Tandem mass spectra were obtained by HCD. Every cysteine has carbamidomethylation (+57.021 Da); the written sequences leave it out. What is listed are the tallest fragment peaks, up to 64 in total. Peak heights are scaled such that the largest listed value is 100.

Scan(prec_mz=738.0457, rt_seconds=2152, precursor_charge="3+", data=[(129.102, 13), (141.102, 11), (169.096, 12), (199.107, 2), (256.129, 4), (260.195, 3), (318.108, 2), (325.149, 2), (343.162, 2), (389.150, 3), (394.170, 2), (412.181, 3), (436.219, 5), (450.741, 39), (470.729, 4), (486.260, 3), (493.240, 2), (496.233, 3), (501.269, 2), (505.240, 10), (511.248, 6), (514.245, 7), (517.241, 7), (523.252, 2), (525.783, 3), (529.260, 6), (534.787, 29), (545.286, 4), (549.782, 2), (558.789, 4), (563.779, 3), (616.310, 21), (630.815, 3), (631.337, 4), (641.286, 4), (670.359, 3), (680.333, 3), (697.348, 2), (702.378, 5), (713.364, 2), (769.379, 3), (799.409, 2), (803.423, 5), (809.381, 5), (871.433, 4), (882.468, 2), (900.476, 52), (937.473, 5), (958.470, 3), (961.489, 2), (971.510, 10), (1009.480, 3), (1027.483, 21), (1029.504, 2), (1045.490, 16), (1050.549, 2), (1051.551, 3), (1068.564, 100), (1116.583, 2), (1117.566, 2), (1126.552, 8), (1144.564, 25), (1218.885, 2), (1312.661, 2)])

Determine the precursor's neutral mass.
With 1.00728 as the proton mass, (m/z − 1.00728) × 3 = 2211.115 Da.

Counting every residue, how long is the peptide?
23 residues.

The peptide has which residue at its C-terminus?
L/I, leucine or isoleucine.

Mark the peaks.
{"internal-AP-CO": 141.102, "internal-AP": 169.096, "internal-PT": 199.107, "internal-PGT": 256.129, "y2": 260.195, "internal-DMA": 318.108, "internal-PGTS": 343.162, "internal-DMAA": 389.150, "b9++": 436.219, "y9++": 450.741, "b10-H2O++": 470.729, "y10++": 486.260, "b11-H2O++": 514.245, "b11++": 523.252, "y11-H2O++": 525.783, "internal-PGTSSV": 529.260, "y11++": 534.787, "b12-H2O++": 563.779, "b6": 616.310, "y6": 631.337, "y7": 702.378, "b7": 713.364, "y8": 803.423, "b9": 871.433, "y9-H2O": 882.468, "y9": 900.476, "b10": 958.470, "y10": 971.510, "b11-H2O": 1027.483, "b11": 1045.490, "y11-H2O": 1050.549, "y11": 1068.564, "b12-H2O": 1126.552, "b12": 1144.564, "b14": 1312.661}

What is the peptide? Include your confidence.
VKDMAAPGTSSVPAPTAGNAEKL (0.99)

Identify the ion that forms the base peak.
m/z: 1068.564 | Ion: y11 | Description: the last 11 residues (PAPTAGNAEKL), charge 1+

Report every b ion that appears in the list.
b6, b7, b9, b10, b11, b12 and b14.